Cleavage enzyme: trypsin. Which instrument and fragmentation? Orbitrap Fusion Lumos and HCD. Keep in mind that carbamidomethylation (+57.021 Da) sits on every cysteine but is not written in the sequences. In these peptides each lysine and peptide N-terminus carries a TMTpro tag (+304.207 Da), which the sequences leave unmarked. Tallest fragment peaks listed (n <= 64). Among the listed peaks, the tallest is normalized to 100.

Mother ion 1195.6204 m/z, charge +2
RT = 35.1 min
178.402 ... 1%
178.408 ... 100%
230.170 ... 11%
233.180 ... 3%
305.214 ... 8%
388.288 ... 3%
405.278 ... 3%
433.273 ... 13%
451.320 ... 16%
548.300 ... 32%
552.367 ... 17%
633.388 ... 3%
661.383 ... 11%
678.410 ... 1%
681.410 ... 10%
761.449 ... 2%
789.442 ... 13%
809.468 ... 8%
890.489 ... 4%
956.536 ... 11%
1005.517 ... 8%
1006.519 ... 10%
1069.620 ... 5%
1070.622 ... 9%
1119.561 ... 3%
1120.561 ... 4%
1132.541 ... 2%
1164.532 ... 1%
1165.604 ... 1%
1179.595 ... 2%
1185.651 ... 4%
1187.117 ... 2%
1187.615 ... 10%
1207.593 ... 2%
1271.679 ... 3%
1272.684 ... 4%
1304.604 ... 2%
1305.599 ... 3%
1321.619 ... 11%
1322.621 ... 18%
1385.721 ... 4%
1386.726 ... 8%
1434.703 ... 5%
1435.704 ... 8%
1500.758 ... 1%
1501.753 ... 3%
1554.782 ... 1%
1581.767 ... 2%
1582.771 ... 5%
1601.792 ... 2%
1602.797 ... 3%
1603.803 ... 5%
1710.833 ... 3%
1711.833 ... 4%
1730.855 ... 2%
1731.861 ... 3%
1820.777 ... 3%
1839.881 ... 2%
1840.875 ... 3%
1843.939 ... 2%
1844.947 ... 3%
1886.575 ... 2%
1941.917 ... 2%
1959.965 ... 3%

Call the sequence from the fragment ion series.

Precursor m/z 1195.6204, charge 2+, neutral mass 2389.226 Da.

The y ions, taken from the C-terminus, build up from water plus a proton (19.018):
y1 451.320: +432.302 = K(+304.21)
y2 552.367: +101.047 = T
y3 681.410: +129.043 = E
y4 809.468: +128.058 = Q
y5 956.536: +147.068 = F
y6 1069.620: +113.084 = L/I
y8 1271.679: +202.059 = possibly A + M, or D + S
y9 1385.721: +114.042 = N
y10 1500.758: +115.037 = D
y11 1601.792: +101.034 = T
What remains between the final y ion and the whole peptide (MH+)? 788.44 = a stretch that the mass alone does not identify

b ions read from the N-terminal end; the starting point is a proton (1.007):
b1 433.273: +432.266 = Q with the terminal +304.21
b2 548.300: +115.027 = D
b3 661.383: +113.083 = L/I
b4 789.442: +128.059 = Q
b5 890.489: +101.047 = T
b6 1005.517: +115.028 = D
b7 1119.561: +114.044 = N
b9 1321.619: +202.058 = possibly A + M, or D + S
b10 1434.703: +113.084 = L/I
b11 1581.767: +147.064 = F

That gives QDLQTDN<202.058>LFQETK; these steps do not settle the rest. Mass does not tell L from I, so L stands for either.

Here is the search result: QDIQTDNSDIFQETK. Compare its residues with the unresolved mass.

The gap of 202.058 is SD, calculated 202.059.
Whole peptide: calculated 2389.226 Da, measured 2389.226.

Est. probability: 99%
Interpreted peaks:
305.214	tag ion
405.278	a1+
433.273	b1+
451.320	y1+
548.300	b2+
552.367	y2+
633.388	a3+
661.383	b3+
681.410	y3+
761.449	a4+
789.442	b4+
809.468	y4+
890.489	b5+
956.536	y5+
1005.517	b6+
1006.519	b6+ 13C
1069.620	y6+
1119.561	b7+
1120.561	b7+ 13C
1271.679	y8+
1272.684	y8+ 13C
1321.619	b9+
1322.621	b9+ 13C
1385.721	y9+
1434.703	b10+
1500.758	y10+
1581.767	b11+
1601.792	y11+
1602.797	y11+ 13C
1603.803	y11+ 13C2
1711.833	y12-H2O+